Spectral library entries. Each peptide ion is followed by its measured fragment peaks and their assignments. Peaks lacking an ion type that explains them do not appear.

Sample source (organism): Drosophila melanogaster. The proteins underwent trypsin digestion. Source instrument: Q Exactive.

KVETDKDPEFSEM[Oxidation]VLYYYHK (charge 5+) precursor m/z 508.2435
102.055 (313) Imm-E
110.072 (160) Imm-H
120.081 (999) Imm-F
129.102 (492) y1-H2O
130.086 (94) y1-NH3
136.076 (460) Imm-Y
147.113 (148) y1
185.165 (79) VL-CO internal
199.108 (42) PE-CO internal
211.144 (122) b2-NH3
213.088 (62) DP internal
213.160 (72) VL internal
219.117 (97) M[Oxidation]V-CO internal
227.102 (110) PE internal
244.130 (46) DK internal
247.110 (47) M[Oxidation]V internal
266.160 (65) y2-H2O
284.172 (128) y2
301.128 (73) YH internal
408.708 (41) b7++
447.235 (151) y3
499.243 (40) y11+++
513.248 (79) b9-NH3++
595.295 (48) b10++
610.302 (289) y4
773.358 (467) y5
816.410 (54) b7
886.447 (276) y6
913.461 (232) b8
1042.503 (418) b9
Probability correct: 0.99

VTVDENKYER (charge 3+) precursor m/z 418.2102
136.076 (239) Imm-Y
173.128 (999) a2
175.119 (289) y1
183.113 (60) b2-H2O
201.123 (197) b2
304.160 (44) y2
411.198 (33) y6-NH3++
467.224 (212) y3
477.214 (124) y7++
577.280 (88) y9++
595.319 (150) y4
709.368 (60) y5
820.391 (274) y6-H2O
838.399 (145) y6
953.424 (324) y7
Probability correct: 0.99

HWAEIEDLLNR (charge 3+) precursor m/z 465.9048
102.054 (391) Imm-E
110.072 (460) Imm-H
159.091 (77) Imm-W
175.119 (283) y1
272.136 (136) y2-NH3
289.162 (348) y2
296.150 (186) a2
324.146 (814) b2
377.176 (124) b3-H2O
395.181 (169) b3
402.246 (999) y3
515.331 (581) y4
524.225 (814) b4
630.353 (651) y5
637.309 (246) b5
881.384 (162) b7
Probability correct: 0.99

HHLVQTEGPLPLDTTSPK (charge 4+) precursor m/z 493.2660
101.071 (83) Imm-Q
102.056 (90) Imm-E
110.071 (104) Imm-H
130.086 (87) y1-NH3
147.113 (106) y1
244.164 (439) y2
275.125 (274) b2
326.172 (80) PLD internal
331.198 (87) y3
370.196 (68) b3-H2O
388.210 (84) b3
427.222 (293) PLDT internal
442.720 (70) b8-H2O++
487.278 (199) b4
533.292 (90) y5
615.337 (82) b5
648.318 (713) y6
761.397 (276) y7
858.466 (999) y8
902.440 (599) b8
Probability correct: 0.99